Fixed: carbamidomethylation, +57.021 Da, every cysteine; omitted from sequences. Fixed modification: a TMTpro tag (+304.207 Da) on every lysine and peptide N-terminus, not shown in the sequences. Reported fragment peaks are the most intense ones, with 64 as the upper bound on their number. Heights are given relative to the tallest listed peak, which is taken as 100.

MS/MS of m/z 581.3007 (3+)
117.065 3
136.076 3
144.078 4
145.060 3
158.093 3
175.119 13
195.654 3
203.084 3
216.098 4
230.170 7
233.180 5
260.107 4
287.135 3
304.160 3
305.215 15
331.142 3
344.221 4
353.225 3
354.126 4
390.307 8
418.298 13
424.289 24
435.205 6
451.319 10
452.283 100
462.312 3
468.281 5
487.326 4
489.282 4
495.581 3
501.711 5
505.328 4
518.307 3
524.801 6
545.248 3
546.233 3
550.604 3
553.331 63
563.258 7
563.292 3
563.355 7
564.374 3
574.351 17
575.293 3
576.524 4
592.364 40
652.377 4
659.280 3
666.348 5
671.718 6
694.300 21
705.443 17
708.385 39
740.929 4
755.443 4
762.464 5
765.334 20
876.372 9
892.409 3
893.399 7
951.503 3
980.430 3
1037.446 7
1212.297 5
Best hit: ISSLGSQAMQMER (prob. 0.99)
Mods: only the fixed ones
Elemental formula: C65[13C]7H125N19[15N]2O24S2
Calculated monoisotopic mass: 1740.8823 Da
Precursor error: -1.2 ppm
Explained intensity: 40%
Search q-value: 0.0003
From protein: Breakpoint cluster region protein (BCR, P11274)
Position in protein: 200-212
Taxon: Homo sapiens
Residues the ladder does not order: none
Marked peaks: y1 (175.119), y2 (304.160), y3 (435.205), y4 (563.258), y5 (694.300), y6 (765.334), y7 (893.399), y8 (980.430), y9 (1037.446), b1 (418.298), b2 (505.328), b3 (592.364), b4 (705.443), b5 (762.464), y1-NH3 (158.093), y2-NH3 (287.135), y4-H2O (545.248), y4-NH3 (546.233), y7-NH3 (876.372), b2-H2O (487.326), b3-H2O (574.351), a1 (390.307), a3 (564.374), p-H2O^3 (575.293), int. QAM (331.142), whole tag (305.215)

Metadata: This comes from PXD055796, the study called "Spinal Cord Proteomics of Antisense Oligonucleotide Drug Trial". This one is from Homo sapiens. Sample details: run type: fraction series; material: spinal cord tissue; extract: high-pH reversed-phase peptide fraction; fraction: 87. Protein cleavage by trypsin. Fragmentation was carried out by HCD, with Orbitrap Astral as the instrument.